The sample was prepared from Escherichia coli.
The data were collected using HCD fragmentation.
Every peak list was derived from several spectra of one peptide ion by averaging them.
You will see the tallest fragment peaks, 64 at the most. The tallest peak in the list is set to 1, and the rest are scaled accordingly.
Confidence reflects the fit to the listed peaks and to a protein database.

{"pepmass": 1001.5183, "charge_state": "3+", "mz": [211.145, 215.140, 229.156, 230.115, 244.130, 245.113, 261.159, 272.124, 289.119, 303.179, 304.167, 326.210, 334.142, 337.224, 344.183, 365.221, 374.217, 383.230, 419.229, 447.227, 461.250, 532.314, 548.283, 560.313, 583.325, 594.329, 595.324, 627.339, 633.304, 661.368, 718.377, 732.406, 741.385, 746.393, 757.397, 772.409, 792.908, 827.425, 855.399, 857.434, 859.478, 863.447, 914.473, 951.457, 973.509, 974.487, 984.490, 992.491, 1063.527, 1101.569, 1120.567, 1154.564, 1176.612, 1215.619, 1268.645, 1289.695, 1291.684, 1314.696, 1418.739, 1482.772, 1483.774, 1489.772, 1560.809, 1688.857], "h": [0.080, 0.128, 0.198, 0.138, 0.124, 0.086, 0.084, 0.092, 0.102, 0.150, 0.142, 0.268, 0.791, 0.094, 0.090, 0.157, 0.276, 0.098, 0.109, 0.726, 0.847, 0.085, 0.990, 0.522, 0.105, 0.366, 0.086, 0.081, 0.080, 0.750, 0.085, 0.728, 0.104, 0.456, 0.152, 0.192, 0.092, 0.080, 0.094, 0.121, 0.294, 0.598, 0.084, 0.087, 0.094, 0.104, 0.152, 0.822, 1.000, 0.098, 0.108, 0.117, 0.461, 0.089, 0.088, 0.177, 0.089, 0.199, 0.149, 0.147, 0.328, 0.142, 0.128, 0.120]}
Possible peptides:
1. DAFILWLNQNVQAAELLAEMAISSAQR (99%)
Modifications: none
Species: Escherichia coli
Stretches of unproven order: D1-F3, N8-N10, Q26-R27
Ion assignments: 261.159 (FI internal), 272.124 (AAE internal), 303.179 (y2), 334.142 (b3), 374.217 (y3), 419.229 (a4), 447.227 (b4), 461.250 (y4), 532.314 (a5), 548.283 (y5), 560.313 (b5), 661.368 (y6), 732.406 (y7), 746.393 (b6), 859.478 (b7), 863.447 (y8), 974.487 (y9-H2O), 992.491 (y9), 1063.527 (y10), 1176.612 (y11), 1215.619 (b10), 1289.695 (y12), 1314.696 (b11), 1418.739 (y13), 1489.772 (y14), 1560.809 (y15)